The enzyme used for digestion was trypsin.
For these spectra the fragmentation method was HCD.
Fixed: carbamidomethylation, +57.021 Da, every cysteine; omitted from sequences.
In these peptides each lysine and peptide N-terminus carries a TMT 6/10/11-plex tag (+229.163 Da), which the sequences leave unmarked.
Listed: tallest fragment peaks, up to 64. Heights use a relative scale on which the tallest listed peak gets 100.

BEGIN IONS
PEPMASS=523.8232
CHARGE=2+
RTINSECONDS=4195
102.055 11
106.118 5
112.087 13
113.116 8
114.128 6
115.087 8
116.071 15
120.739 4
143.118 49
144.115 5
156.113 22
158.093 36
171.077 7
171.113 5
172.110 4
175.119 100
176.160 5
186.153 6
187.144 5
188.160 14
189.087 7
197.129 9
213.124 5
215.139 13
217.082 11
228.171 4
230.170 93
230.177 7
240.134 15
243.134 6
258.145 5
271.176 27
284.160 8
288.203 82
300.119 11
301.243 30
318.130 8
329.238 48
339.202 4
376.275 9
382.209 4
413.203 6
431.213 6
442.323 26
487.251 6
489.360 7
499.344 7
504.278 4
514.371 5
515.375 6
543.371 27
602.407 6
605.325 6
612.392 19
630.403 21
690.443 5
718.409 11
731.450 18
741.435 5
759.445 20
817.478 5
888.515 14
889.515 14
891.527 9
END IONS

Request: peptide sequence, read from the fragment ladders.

With m/z 523.8232 and charge 2+, the precursor has a neutral mass of 1045.632 Da.

The y-ion series, read from the C-terminus, with a start of 19.018 (water plus a proton):
y1 175.119: +156.101 = R
y2 288.203: +113.084 = L/I
y4 504.278: +216.075 = perhaps D + T, or E + S (order unknown)
y5 605.325: +101.047 = T
y6 718.409: +113.084 = L/I
Step from the last y ion to MH+: 328.23 = V with the terminal +229.16

b series from the N-terminal end, starting value H+ (1.007):
b1 329.238: +328.231 = V with the terminal +229.16
b2 442.323: +113.085 = L/I
b3 543.371: +101.048 = T
b4 630.403: +87.032 = S
b5 759.445: +129.042 = E
Gap from the last b ion to MH+ - H2O: 269.18 = perhaps L/I + R (order unknown)

So the match is VLTSELR, and its mass works out to 1045.633 Da. These steps cannot tell L from I.

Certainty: 99%
Interpreted peaks: 102.055 imm(E), 112.087 imm(R-NH3), 158.093 y1-NH3+, 171.077 internal TS-H2O, 175.119 y1+, 187.144 internal LT-CO, 189.087 internal TS, 197.129 internal LT-H2O, 215.139 internal LT, 217.082 internal SE, 230.170 cleaved tag, 243.134 internal EL, 271.176 y2-NH3+, 288.203 y2+, 300.119 internal TSE-H2O, 301.243 a1+, 318.130 internal TSE, 329.238 b1+, 431.213 internal LTSE, 442.323 b2+, 487.251 y4-NH3+, 504.278 y4+, 515.375 a3+, 543.371 b3+, 602.407 a4+, 605.325 y5+, 612.392 b4-H2O+, 630.403 b4+, 718.409 y6+, 731.450 a5+, 741.435 b5-H2O+, 759.445 b5+